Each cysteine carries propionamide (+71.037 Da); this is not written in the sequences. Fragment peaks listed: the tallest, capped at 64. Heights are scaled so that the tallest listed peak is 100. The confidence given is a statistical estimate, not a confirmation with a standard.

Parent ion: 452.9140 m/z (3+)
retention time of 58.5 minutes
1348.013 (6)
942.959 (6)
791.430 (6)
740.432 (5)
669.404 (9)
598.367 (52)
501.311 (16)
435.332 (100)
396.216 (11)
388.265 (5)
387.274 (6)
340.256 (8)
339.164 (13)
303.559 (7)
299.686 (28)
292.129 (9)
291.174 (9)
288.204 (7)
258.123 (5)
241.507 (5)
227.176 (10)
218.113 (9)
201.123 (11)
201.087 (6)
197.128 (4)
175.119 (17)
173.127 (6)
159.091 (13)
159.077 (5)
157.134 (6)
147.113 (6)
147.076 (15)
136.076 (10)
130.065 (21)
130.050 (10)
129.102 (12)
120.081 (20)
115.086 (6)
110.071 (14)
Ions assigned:
- y1 +R, 175.119
- y2 +L, 288.204
- y3 +V, 387.274
- y4 +N, 501.311
- y5 +P, 598.367
- y5²⁺, 299.686
- y6 +A, 669.404
- y7 +A, 740.432
- b2 +IS, 201.123
- y5-NH3²⁺, 291.174
- a2, 173.127
- immonium W, 159.091
Leading candidate: ISTEWAAPNVLR [0.99]
Modified residues: none | Formula: C61H97N17O18 | Precursor mass error: +0.3 ppm | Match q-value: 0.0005 | Measured neutral mass: 1355.720 Da | Termini: one end was not made by the enzyme | Residues whose order the peaks leave open: I1-S2, T3-W5

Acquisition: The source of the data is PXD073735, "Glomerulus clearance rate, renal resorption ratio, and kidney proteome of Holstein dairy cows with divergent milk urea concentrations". Organism: Bos taurus. Experimental condition: strain: German Holstein; material: kidney cortex and medulla; medium: total mixed ration, 15% crude protein. The proteins underwent trypsin digestion. Spectrometer: Q Exactive HF.